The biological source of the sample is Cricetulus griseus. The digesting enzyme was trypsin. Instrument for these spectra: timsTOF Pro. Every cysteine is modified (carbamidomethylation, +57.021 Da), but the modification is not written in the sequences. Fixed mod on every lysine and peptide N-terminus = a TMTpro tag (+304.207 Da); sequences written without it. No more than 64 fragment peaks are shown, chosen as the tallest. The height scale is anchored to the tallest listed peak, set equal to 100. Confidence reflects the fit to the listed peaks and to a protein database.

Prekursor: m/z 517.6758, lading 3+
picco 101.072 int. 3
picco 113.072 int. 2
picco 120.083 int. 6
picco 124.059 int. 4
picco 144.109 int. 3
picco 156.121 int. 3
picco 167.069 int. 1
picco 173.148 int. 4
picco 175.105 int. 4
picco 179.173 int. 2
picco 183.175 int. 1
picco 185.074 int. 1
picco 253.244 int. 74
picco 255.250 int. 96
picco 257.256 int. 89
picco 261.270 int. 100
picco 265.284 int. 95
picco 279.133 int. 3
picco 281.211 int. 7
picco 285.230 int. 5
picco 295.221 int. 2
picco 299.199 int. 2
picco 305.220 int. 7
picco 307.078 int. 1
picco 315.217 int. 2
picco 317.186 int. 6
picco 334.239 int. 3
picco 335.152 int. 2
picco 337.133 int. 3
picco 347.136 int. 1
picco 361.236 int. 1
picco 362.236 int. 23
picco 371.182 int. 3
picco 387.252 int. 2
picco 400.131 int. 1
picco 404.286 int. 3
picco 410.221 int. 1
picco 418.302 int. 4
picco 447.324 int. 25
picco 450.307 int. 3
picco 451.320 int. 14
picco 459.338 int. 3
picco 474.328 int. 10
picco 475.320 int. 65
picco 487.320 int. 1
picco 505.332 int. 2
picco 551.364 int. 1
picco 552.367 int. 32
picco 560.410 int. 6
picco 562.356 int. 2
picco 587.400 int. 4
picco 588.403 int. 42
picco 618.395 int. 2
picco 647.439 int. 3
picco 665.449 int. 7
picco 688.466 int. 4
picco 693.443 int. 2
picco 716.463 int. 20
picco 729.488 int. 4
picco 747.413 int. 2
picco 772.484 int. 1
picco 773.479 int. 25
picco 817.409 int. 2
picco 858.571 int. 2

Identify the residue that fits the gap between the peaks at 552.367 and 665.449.
The gap amounts to 113.082; the matching residue is leucine or isoleucine (L/I) at residue mass 113.084.

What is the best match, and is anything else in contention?
GIIQGLLTK
Reliability: secure, 99%

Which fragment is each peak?
101.072 (immonium Q), 334.239 (a1), 362.236 (b1), 447.324 (a2), 451.320 (y1), 475.320 (b2), 552.367 (y2), 560.410 (a3), 588.403 (b3), 647.439 (y3-H2O), 665.449 (y3), 688.466 (a4), 716.463 (b4), 773.479 (b5)

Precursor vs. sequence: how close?
Error +0.2 ppm vs. calculated m/z 517.6757.